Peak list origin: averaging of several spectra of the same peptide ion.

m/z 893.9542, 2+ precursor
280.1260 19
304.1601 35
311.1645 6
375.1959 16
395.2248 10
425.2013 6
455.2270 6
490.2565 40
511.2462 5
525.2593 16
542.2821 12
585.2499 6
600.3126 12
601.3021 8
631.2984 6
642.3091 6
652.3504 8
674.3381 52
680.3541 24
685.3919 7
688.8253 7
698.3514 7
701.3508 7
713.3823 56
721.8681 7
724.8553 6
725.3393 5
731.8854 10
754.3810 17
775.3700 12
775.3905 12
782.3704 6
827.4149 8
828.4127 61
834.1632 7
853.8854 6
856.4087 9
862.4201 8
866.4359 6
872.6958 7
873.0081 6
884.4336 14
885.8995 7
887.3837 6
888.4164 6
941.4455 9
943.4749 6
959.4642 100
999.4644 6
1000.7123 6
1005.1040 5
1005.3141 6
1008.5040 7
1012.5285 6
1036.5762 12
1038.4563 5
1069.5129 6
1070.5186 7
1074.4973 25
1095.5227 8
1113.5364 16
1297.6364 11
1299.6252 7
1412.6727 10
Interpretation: GFVAPQLDPSTPSPIFGG, probability 0.99
Calculated monoisotopic mass: 1785.8938 Da | Intensity explained: 60%
Matched peaks:
y3+ 280.1260
y5+ 490.2565
y7+ 674.3381
y8+ 775.3905
y9+ 862.4201
y10+ 959.4642
y11+ 1074.4973
y14+ 1412.6727
b3+ 304.1601
b4+ 375.1959
b6+ 600.3126
b7+ 713.3823
b8+ 828.4127
b11+ 1113.5364
b13+ 1297.6364
y10-H2O+ 941.4455
b11-H2O+ 1095.5227
a7+ 685.3919
int(PSPI) 395.2248
int(PSPIF) 542.2821

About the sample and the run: The sample is from Zea mays. The technique used to fragment the peptides was CID.